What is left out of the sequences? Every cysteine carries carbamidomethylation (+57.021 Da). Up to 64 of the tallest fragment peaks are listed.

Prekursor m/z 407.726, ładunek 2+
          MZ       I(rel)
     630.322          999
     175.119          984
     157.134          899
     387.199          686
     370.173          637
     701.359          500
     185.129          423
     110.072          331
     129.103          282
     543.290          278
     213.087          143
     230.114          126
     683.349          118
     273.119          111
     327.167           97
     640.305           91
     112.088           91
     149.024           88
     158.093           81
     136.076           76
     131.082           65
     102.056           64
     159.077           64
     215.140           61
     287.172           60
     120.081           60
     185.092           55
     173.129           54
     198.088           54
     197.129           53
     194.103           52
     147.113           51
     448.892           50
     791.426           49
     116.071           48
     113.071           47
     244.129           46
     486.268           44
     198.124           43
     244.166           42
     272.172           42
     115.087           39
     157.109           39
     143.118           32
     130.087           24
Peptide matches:
1) LASSPSPR - 0.75
2) LAGTEAPR - 0.20
Another sequence also explains some of the peaks.
Peak labels for the leading candidate: 630.322 [y6], 175.119 [y1], 157.134 [a2], 701.359 [y7], 185.129 [b2], 543.290 [y5], 683.349 [y7-H2O], 112.088 [immonium R-NH3], 158.093 [y1-NH3], 131.082 [internal AS-CO], 159.077 [internal AS], 185.092 [internal SP], 244.166 [a3], 272.172 [y2], 157.109 [y1-H2O]

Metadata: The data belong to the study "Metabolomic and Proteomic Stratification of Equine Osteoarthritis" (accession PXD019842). The biological material was derived from Equus caballus. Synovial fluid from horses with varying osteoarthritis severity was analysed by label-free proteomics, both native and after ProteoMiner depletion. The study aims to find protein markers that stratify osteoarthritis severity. The sample: material: synovial fluid; extract: native (no depletion). The protein sample was treated with trypsin for digestion. Recorded on Q Exactive.